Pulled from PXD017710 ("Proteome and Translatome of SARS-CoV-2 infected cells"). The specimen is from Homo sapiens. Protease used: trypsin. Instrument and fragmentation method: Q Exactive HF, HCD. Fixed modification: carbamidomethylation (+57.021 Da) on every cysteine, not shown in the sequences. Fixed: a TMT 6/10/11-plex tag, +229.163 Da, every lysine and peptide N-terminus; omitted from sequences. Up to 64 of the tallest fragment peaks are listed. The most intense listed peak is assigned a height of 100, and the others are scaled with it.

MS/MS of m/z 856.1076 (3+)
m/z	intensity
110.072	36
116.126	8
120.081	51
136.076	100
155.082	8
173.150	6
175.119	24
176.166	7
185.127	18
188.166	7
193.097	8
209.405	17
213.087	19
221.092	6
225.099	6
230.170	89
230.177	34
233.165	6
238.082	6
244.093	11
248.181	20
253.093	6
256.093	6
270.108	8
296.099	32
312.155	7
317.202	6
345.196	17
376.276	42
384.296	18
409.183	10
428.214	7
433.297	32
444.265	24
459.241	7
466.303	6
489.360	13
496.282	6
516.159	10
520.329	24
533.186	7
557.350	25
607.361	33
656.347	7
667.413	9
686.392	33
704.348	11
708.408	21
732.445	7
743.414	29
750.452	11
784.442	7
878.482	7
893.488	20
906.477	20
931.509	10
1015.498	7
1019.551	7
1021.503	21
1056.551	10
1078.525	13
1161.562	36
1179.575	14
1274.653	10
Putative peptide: DVLEGYN[+0.9840]GTIFAYGQTSSGK (prob. 99%)
Elemental formula: C109[13C]8H178N24[15N]2O38; Theoretical neutral mass: 2565.3004 Da; Precursor mass error: +0.2 ppm; Explained intensity: 60%; Bond coverage: 17 of 19; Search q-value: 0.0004; Observed mass: 2565.301 Da; Order taken from the database: F11-A12, G14-Q15
Interpreted peaks: 136.08 [immonium Y], 230.17 [intact tag], 120.08 [immonium F], 376.28 [y1], 1161.56 [b9-H2O], 607.36 [y4], 686.39 [b4], 433.30 [y2], 743.41 [b5], 557.35 [b3], 520.33 [y3], 444.27 [b2], 1021.50 [b7], 708.41 [y5], 893.49 [y7], 906.48 [b6], 345.20 [b1], 1179.58 [b9], 1078.53 [b8], 1274.65 [y10], 1056.55 [y8], 193.10 [internal-GY-CO], 878.48 [a6], 221.09 [internal-GY], 317.20 [a1]